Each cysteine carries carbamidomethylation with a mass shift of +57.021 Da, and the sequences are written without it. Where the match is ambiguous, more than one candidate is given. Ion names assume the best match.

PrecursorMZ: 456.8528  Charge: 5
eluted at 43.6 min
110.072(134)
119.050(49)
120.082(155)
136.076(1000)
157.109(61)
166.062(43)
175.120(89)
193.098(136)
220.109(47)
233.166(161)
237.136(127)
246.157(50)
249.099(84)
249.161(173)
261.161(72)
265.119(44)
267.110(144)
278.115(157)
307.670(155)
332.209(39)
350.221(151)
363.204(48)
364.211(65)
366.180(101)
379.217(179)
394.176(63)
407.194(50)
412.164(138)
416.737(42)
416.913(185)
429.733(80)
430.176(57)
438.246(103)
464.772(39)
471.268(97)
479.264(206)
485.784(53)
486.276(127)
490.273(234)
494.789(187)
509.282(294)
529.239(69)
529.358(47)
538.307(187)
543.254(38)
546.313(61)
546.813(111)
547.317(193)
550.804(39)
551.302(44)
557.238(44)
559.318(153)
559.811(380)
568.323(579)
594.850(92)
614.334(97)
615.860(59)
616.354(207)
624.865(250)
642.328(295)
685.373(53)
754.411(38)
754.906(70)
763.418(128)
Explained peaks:
| m/z | ion |
|---|---|
| 175.120 | y1 +R |
| 246.157 | y2 +A |
| 438.246 | y7++ |
| 494.789 | y8++ +L |
| 568.323 | y9++ +F |
| 379.217 | y9+++ |
| 624.865 | y10++ +I |
| 416.913 | y10+++ |
| 471.268 | y11+++ +Y |
| 490.273 | y12+++ +G |
| 763.418 | y13++ +G |
| 509.282 | y13+++ |
| 350.221 | b3 +IVH |
| 479.264 | b4 +E |
| 642.328 | b5 +Y |
| 157.109 | y1-H2O |
| 429.733 | y7-NH3++ |
| 485.784 | y8-H2O++ |
| 486.276 | y8-NH3++ |
| 559.318 | y9-H2O++ |
| 559.811 | y9-NH3++ |
| 615.860 | y10-H2O++ |
| 616.354 | y10-NH3++ |
| 754.411 | y13-H2O++ |
| 754.906 | y13-NH3++ |
| 332.209 | b3-H2O |
| 614.334 | a5 |
| 233.166 | internal IF-CO |
| 237.136 | internal VH |
| 249.099 | internal HE-H2O |
| 261.161 | internal IF |
| 267.110 | internal HE |
| 278.115 | internal GGY |
| 366.180 | internal VHE |
| 412.164 | internal HEY-H2O |
| 430.176 | internal HEY |
| 529.239 | internal VHEY |
| 110.072 | imm H |
| 120.082 | imm F |
| 136.076 | imm Y |
Candidate sequences:
* IVHEYIGGYIFLSTRERAR	99%
Modifications: none | Chemical formula: C104H162N30O28 | Matched intensity: 78% | Backbone bonds with an ion: 12 of 18 | Protein: Fermitin family homolog 3 (FERMT3, Q86UX7) | Position in protein: 630-648 | Precursor neutral mass: 2279.228 Da

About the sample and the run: Source species: Homo sapiens. Enzymatic digestion was performed using trypsin. Precursors were fragmented using HCD.